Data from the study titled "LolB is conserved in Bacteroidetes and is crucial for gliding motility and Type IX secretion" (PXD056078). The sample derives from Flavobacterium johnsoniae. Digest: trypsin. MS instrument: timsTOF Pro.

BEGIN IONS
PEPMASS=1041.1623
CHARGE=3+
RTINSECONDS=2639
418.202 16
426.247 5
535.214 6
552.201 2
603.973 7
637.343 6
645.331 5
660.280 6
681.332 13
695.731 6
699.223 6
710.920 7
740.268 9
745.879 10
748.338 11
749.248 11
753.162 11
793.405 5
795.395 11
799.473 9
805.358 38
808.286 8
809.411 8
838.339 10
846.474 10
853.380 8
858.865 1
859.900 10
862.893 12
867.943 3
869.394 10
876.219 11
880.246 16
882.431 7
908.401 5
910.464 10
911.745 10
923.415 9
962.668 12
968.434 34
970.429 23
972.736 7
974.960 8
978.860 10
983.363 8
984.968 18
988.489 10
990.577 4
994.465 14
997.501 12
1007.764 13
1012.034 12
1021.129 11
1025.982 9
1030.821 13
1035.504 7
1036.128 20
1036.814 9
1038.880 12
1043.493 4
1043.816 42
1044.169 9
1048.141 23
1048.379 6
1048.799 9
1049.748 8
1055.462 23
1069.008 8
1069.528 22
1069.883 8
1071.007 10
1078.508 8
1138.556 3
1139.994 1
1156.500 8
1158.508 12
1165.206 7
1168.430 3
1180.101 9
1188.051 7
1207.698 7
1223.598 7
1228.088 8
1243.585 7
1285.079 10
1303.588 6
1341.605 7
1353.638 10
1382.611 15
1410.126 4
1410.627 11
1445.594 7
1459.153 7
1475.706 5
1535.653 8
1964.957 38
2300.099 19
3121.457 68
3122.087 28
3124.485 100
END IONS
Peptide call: IVFYNRPMNPENIETFTSYGAC(cam)VDQR
Certainty: highly likely
Could also be: none
Chemical formula: C137H205N37O43S2 | Calculated monoisotopic mass: 3120.4433 Da | Precursor error: +7.0 ppm | Bonds covered: 12 of 25 | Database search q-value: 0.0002 | Order not fixed by the main ion series: I1-V2, F3-N5, R6-E11, I13-T15, A21-V23, Q25-R26
Peak assignments:
418.202 → y3
748.338 → y6
805.358 → y7
968.434 → y8
1055.462 → y9
1156.500 → y10
1303.588 → y11
970.429 → y24³⁺
637.343 → b5
681.332 → b11²⁺
1475.706 → b12
1410.126 → b24²⁺
660.280 → y5-NH3
974.960 → b16-NH3²⁺
1069.008 → b18-NH3²⁺
2300.099 → b19-NH3
3121.457 → prec
1410.627 → b24²⁺+i